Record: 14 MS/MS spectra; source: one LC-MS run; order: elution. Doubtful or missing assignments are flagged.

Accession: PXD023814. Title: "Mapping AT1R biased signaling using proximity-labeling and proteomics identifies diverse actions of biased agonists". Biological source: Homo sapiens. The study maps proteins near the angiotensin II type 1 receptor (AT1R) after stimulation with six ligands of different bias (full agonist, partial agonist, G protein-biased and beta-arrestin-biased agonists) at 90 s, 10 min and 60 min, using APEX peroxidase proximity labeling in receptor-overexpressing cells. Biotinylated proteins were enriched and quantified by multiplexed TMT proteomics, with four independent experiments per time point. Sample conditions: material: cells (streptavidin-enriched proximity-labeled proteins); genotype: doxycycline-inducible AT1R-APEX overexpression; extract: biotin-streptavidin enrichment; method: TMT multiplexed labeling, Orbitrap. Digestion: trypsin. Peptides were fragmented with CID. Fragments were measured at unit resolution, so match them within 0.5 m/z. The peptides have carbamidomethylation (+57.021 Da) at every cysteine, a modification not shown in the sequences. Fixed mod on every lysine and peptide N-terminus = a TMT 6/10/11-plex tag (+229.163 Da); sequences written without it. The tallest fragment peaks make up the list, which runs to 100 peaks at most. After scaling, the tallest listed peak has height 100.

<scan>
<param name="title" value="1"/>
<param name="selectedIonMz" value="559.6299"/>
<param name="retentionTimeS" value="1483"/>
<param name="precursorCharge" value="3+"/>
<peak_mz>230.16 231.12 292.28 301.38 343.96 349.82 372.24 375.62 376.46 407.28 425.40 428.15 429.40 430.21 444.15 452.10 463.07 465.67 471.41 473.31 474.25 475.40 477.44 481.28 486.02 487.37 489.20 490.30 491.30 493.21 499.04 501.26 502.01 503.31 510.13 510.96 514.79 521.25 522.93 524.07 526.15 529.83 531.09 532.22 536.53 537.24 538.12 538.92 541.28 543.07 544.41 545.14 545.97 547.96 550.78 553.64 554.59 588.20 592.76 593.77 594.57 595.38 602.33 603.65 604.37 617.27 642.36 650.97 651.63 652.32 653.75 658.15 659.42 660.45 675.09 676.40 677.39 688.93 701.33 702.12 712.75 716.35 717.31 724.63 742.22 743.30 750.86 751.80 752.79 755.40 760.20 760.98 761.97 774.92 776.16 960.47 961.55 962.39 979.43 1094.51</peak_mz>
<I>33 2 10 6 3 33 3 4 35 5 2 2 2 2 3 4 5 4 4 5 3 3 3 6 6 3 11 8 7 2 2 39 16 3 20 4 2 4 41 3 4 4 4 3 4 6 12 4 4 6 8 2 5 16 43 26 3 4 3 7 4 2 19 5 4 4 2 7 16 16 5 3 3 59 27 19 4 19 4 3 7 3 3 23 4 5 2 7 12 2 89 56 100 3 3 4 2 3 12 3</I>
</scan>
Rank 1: unknown

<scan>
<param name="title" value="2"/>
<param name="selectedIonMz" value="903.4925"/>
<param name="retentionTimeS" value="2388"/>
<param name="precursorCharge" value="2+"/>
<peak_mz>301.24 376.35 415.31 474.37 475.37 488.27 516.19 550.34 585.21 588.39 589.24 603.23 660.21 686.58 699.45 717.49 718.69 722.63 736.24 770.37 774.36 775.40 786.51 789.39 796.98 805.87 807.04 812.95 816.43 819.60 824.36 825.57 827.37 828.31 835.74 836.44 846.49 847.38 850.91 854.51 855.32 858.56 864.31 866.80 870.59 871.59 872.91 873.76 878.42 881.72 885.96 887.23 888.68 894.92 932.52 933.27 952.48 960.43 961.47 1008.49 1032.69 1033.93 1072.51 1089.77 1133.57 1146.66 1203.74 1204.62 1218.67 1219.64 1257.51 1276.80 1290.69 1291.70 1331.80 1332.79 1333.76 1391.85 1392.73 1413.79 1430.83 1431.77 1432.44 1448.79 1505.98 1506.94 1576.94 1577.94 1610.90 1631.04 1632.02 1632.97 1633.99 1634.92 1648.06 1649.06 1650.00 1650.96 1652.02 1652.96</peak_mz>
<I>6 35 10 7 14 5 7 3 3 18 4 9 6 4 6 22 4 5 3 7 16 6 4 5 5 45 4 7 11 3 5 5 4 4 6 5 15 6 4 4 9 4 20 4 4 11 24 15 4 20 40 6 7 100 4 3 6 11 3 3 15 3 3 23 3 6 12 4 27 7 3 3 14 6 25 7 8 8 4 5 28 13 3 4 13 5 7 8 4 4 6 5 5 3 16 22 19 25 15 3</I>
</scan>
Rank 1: ANTSGNWEELVK
Confidence: high
Not ruled out: -
Calculated monoisotopic mass: 1804.9725 Da; Precursor error: -1.1 ppm; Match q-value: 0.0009; Protein: Clathrin heavy chain 1 (CLTC, Q00610)
Ions assigned:
376.35,y1
475.37,y2
588.39,y3
717.49,y4
846.49,y5
1032.69,y6
1146.66,y7
1203.74,y8
1290.69,y9
1391.85,y10
1505.98,y11
301.24,b1
415.31,b2
603.23,b4
774.36,b6
960.43,b7
1089.77,b8
1218.67,b9
1331.80,b10
1430.83,b11
699.45,y4-H2O
1072.51,b8-NH3
1413.79,b11-NH3
488.27,a3
932.52,a7
894.92,precursor-H2O^2
589.24,y3 13C
775.40,b6 13C
847.38,y5 13C
961.47,b7 13C
1204.62,y8 13C
1219.64,b9 13C
1291.70,y9 13C
1332.79,b10 13C
1392.73,y10 13C
1431.77,b11 13C
1506.94,y11 13C

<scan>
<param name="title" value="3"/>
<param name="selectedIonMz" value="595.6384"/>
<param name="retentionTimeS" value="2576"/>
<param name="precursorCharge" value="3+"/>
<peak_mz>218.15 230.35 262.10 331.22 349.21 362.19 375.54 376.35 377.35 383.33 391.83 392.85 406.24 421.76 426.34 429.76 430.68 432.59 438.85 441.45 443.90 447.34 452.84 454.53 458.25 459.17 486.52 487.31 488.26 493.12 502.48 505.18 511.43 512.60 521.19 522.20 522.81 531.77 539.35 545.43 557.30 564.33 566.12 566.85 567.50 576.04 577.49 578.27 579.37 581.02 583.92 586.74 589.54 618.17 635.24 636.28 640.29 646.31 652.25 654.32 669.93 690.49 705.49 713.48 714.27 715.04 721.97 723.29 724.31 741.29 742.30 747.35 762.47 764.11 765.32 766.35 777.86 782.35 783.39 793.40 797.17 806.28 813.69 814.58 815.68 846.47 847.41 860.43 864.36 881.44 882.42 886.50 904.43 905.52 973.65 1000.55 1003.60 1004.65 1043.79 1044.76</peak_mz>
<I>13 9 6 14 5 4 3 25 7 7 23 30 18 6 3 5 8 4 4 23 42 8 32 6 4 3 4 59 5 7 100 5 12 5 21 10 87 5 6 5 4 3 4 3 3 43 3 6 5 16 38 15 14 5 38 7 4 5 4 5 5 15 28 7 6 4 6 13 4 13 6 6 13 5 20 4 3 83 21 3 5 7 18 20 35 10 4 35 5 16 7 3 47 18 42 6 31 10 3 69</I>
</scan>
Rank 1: PVLDSYVFNDGSSR
Confidence: high
Not ruled out: -
Calculated monoisotopic mass: 1783.8944 Da; Precursor error: -0.6 ppm; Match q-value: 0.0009; Protein: Tumor susceptibility gene 101 protein (TSG101, Q99816)
Ions assigned:
262.10,y2
349.21,y3
406.24,y4
521.19,y5
635.24,y6
782.35,y7
391.83,y7^2
881.44,y8
441.45,y8^2
522.81,y9^2
426.34,b2
539.35,b3
654.32,b4
741.29,b5
904.43,b6
1003.60,b7
502.48,b7^2
576.04,b8^2
690.49,b10^2
762.47,b12^2
331.22,y3-H2O
765.32,y7-NH3
886.50,b6-H2O
511.43,a3
742.30,b5 13C
766.35,y7-NH3 13C
783.39,y7 13C
882.42,y8 13C
905.52,b6 13C
1004.65,b7 13C

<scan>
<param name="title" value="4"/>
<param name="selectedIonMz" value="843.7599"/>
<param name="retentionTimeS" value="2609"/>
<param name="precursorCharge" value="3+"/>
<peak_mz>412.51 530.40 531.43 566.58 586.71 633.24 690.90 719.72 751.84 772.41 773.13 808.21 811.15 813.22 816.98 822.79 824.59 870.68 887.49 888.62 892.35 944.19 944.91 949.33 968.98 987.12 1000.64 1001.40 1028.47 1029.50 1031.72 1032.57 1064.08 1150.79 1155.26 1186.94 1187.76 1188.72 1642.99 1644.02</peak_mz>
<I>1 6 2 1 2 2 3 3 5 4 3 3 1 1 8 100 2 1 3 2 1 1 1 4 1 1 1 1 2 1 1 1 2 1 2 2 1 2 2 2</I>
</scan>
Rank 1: SSPLGQNDNSEYVPM(ox)LPGK plus a sodium ion in place of a proton (+21.982 Da), site not determined
Confidence: low
Not ruled out: -
Ions assigned:
530.40,y3
887.49,y6
751.84,y11^2
1028.47,b8
690.90,b11^2
949.33,y15-H2O^2
531.43,y3 13C
888.62,y6 13C
1029.50,b8 13C

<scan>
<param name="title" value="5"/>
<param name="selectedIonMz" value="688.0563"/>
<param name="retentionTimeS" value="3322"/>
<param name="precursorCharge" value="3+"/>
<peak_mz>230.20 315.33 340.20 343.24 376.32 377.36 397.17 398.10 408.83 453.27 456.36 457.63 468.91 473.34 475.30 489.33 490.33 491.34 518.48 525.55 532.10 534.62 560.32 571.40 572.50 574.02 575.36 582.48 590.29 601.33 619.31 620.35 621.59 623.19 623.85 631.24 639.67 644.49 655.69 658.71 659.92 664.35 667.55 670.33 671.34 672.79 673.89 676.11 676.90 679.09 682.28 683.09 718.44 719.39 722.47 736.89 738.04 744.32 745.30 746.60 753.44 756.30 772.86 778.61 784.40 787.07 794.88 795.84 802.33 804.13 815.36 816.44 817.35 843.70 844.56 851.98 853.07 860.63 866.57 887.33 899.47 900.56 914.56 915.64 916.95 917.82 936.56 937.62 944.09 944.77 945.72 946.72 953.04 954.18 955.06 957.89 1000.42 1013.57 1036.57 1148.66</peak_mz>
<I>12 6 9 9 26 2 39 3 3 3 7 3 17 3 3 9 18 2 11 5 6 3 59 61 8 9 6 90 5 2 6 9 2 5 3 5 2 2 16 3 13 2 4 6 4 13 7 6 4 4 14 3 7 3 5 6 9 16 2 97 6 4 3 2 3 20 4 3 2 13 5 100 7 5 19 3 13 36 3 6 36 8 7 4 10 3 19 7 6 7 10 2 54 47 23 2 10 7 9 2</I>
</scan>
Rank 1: not identified

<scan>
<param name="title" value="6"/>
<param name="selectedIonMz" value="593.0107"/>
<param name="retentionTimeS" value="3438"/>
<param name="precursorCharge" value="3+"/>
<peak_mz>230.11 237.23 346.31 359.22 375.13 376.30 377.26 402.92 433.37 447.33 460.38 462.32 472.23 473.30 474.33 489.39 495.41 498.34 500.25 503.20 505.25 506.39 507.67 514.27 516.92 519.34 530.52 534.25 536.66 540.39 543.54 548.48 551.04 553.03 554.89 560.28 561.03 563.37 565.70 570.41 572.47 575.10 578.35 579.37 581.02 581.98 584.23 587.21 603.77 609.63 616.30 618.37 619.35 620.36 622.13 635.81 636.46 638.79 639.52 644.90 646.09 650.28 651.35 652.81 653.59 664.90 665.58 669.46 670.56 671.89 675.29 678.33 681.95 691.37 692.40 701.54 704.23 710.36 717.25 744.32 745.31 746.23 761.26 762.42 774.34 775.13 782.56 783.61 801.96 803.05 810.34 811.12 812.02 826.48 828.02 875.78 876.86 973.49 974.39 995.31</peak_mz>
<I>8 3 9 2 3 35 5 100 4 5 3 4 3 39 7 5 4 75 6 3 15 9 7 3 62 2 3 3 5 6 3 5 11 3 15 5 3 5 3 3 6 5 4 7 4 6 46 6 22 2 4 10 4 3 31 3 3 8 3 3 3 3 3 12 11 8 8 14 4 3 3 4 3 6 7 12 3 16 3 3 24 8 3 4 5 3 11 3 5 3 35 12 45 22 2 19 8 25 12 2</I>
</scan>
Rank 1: EGSIEIDIPVPK with a sodium ion in place of a proton (+21.982 Da); the site is not settled
Confidence: fairly high
Not ruled out: -
Protein: Methylcrotonoyl-CoA carboxylase subunit alpha, mitochondrial (MCCC1, Q96RQ3)
Ions assigned:
376.30,y1
473.30,y2
669.46,y4
782.56,y5
516.92,y7^2
710.36,y11^2
503.20,b3
616.30,b4
745.31,b5
498.34,b7^2
554.89,b8^2
603.77,b9^2
652.81,b10^2
701.54,b11^2
377.26,y1 13C
474.33,y2 13C
670.56,y4 13C
746.23,b5 13C
783.61,y5 13C

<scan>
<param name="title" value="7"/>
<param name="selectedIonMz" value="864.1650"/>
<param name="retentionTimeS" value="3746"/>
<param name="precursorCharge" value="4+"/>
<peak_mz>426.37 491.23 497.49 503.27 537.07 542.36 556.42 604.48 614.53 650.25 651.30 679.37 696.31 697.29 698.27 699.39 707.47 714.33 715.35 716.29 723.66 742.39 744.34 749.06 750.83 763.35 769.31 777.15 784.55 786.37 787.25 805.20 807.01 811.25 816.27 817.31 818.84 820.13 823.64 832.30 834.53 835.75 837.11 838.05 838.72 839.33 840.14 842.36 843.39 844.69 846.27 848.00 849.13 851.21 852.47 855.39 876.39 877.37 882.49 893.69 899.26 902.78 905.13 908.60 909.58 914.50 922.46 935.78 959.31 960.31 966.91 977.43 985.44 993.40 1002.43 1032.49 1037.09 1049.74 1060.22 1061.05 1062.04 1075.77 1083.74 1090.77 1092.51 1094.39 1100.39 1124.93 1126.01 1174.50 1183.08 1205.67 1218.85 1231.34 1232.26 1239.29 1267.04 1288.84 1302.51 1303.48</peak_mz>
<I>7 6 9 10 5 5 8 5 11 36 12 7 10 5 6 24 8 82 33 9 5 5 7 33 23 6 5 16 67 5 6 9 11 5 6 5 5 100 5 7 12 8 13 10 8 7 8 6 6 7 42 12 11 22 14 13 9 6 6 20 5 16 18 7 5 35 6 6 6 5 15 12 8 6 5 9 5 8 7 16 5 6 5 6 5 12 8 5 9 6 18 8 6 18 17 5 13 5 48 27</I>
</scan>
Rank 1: no reliable match

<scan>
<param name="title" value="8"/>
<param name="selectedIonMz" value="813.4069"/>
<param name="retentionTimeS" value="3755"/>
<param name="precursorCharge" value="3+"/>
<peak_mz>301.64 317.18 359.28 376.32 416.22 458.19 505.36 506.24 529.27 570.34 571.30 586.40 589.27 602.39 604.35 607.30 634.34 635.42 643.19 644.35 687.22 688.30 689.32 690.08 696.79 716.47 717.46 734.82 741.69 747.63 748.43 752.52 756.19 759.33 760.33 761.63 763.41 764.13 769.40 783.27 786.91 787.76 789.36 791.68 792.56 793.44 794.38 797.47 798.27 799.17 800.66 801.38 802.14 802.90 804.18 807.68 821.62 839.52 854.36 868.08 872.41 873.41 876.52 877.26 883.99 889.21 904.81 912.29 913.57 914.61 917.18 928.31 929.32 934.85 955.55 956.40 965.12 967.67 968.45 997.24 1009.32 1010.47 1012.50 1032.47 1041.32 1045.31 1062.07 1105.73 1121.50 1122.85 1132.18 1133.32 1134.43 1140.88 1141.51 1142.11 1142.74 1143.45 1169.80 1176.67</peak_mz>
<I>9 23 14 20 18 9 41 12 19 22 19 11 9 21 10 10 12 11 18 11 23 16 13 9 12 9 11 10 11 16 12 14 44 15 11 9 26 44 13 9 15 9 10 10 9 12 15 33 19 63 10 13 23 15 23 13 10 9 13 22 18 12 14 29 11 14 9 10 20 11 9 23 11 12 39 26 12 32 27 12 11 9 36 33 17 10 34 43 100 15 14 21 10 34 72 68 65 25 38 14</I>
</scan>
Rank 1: SVIGTPEFMAPEMYEEK plus a sodium ion in place of a proton (+21.982 Da), site not determined
Confidence: fairly high
Not ruled out: -
Ions assigned:
376.32,y1
505.36,y2
634.34,y3
797.47,y4
928.31,y5
1176.67,y7
763.41,y10^2
876.52,y12^2
955.55,y14^2
317.18,b1
416.22,b2
529.27,b3
586.40,b4
913.57,b7
756.19,b12^2
821.62,b13^2
967.67,b15^2
807.68,precursor-H2O^3
506.24,y2 13C
914.61,b7 13C
929.32,y5 13C

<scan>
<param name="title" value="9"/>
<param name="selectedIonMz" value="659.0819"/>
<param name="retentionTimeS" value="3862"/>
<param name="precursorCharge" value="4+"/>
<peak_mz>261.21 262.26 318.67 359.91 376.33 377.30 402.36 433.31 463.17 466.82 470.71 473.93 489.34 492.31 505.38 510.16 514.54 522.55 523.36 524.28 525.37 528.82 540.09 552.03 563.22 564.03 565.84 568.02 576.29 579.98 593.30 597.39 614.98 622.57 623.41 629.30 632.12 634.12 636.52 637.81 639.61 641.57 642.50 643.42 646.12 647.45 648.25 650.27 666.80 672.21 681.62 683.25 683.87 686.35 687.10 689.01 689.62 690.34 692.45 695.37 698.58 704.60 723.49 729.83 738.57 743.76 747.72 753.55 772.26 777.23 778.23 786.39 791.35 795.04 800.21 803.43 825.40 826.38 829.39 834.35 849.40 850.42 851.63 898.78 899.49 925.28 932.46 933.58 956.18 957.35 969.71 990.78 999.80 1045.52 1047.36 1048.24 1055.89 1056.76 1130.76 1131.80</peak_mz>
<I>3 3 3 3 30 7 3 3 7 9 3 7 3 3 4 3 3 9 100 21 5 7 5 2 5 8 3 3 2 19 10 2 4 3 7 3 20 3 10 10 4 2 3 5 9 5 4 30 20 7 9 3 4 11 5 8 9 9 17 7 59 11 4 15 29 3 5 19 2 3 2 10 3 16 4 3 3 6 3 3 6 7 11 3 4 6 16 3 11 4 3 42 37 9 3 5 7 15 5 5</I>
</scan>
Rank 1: GQCDLELINVCNENSLFK, carrying a sodium ion in place of a proton (+21.982 Da) at an undetermined site
Confidence: fairly high
Not ruled out: -
Protein: Clathrin heavy chain 1 (CLTC, Q00610)
Ions assigned:
376.33,y1
523.36,y2
636.52,y3
723.49,y4
632.12,y8^2
681.62,y9^2
738.57,y10^2
795.04,y11^2
851.63,y12^2
690.34,b4
803.43,b5
932.46,b6
1045.52,b7
579.98,b8^2
686.35,b10^2
956.18,b14^2
999.80,b15^2
990.78,b15-H2O^2
377.30,y1 13C
524.28,y2 13C
933.58,b6 13C

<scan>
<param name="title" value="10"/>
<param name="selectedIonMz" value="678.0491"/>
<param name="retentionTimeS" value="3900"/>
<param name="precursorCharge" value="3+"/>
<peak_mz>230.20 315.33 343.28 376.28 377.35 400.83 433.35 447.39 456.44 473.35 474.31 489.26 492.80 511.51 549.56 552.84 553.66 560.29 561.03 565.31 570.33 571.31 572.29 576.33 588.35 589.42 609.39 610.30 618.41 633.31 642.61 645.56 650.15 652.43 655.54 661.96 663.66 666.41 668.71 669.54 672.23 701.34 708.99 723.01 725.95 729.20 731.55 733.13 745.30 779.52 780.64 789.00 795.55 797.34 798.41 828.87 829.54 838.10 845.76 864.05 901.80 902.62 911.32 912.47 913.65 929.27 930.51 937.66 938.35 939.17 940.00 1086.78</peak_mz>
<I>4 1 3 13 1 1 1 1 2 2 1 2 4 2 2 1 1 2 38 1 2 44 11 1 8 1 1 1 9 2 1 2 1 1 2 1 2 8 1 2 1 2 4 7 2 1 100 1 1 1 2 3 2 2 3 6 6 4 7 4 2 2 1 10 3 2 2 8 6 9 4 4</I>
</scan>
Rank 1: not identified

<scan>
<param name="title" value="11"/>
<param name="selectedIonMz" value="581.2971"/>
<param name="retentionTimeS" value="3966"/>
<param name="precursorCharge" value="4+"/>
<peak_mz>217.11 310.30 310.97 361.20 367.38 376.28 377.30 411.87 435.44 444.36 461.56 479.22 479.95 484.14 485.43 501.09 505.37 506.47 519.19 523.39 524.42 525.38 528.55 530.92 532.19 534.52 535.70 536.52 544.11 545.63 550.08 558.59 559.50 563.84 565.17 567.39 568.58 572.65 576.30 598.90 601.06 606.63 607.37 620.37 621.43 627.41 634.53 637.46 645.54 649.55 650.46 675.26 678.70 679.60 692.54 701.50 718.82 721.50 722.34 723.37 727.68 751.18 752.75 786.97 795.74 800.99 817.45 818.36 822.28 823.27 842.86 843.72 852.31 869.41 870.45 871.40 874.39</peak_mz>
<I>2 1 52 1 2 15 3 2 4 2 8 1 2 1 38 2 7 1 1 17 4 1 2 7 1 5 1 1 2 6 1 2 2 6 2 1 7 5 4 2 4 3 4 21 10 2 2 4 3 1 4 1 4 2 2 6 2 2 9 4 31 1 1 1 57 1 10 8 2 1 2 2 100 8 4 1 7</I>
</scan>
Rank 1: TLYDFPGNDAEDLPFK with a sodium ion in place of a proton (+21.982 Da); the site is not settled
Confidence: fairly high
Not ruled out: -
Protein: Crk-like protein (CRKL, P46109)
Ions assigned:
376.28,y1
523.39,y2
620.37,y3
310.97,y3^2
650.46,y9^2
727.68,y11^2
607.37,b3
722.34,b4
869.41,b5
795.74,b12^2
852.31,b13^2
505.37,y2-H2O
842.86,b13-H2O^2
377.30,y1 13C
506.47,y2-H2O 13C
524.42,y2 13C
621.43,y3 13C
723.37,b4 13C

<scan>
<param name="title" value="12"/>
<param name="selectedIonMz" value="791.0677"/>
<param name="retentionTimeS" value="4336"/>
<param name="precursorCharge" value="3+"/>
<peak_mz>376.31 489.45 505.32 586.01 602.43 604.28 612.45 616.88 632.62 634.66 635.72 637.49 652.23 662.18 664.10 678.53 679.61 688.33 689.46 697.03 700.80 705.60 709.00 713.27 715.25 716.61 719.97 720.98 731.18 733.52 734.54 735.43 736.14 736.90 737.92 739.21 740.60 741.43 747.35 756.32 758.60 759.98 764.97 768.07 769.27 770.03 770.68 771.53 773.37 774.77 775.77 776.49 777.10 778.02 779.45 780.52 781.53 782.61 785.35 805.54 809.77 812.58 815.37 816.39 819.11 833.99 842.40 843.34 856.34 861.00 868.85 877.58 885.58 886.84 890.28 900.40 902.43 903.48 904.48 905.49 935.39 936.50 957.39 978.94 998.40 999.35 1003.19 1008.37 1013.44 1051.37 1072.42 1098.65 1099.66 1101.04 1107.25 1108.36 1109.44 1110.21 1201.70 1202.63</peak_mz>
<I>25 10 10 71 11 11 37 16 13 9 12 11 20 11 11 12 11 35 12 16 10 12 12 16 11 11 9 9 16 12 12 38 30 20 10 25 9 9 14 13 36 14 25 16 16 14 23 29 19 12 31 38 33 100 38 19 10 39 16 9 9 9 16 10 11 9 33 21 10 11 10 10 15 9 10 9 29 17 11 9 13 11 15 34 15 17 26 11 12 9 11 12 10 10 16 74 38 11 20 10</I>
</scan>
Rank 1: not identified

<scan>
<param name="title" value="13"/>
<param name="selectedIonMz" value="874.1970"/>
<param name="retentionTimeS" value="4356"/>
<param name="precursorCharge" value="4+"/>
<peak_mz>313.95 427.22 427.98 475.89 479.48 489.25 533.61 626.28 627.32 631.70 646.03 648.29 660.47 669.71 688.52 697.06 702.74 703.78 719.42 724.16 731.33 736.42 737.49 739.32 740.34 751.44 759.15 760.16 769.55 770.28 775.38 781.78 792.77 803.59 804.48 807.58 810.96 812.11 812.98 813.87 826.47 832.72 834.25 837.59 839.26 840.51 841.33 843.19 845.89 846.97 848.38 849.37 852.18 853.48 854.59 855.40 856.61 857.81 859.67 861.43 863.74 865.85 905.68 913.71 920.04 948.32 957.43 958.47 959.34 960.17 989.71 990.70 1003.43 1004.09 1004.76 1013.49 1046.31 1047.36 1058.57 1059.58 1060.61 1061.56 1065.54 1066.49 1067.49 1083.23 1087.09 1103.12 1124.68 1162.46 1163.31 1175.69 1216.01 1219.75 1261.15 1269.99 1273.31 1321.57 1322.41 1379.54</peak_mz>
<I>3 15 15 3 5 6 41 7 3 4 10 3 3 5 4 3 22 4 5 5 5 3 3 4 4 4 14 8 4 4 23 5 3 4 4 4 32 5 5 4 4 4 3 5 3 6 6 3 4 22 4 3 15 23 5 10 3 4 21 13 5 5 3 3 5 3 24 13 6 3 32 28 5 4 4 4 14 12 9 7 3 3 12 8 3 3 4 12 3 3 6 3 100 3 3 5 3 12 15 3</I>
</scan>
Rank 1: MQHLNPDPQLIPEQITTDITPECLVSPR with a sodium ion in place of a proton (+21.982 Da); the site is not settled
Confidence: fairly high
Not ruled out: -
Protein: Fermitin family homolog 2 (FERMT2, Q96AC1)
Ions assigned:
731.33,y6
957.43,y8
1058.57,y9
989.71,y17^2
1046.31,y18^2
1321.57,y23^2
489.25,b2
626.28,b3
739.32,b4
853.48,b5
427.22,b5^2
1065.54,b7
533.61,b7^2
646.03,b9^2
702.74,b10^2
759.15,b11^2
627.32,b3 13C
854.59,b5 13C
958.47,y8 13C
1059.58,y9 13C
1066.49,b7 13C

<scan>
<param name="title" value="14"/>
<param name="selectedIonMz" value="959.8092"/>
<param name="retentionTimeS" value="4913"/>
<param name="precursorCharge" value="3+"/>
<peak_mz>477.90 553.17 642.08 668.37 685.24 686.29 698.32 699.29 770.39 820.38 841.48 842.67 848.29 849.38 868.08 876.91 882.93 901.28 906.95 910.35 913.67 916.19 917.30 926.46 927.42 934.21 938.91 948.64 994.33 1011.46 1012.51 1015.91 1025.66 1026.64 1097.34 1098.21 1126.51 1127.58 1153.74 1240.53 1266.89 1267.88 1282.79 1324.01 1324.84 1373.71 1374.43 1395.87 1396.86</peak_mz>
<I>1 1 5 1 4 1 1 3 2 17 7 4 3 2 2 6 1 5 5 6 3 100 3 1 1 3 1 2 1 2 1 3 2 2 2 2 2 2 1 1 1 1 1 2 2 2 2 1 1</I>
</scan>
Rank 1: VEQIAAIAQELNELDYYDSHNVN
Confidence: fairly high
Not ruled out: -
Calculated monoisotopic mass: 2876.4031 Da; Precursor error: +0.9 ppm; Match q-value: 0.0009; Protein: Alpha-actinin-4 (ACTN4, O43707)
Ions assigned:
685.24,y6
848.29,y7
699.29,b4
841.48,b6
1025.66,b8
820.38,b13^2
934.21,b15^2
1097.34,b17^2
686.29,y6 13C
842.67,b6 13C
849.38,y7 13C
1026.64,b8 13C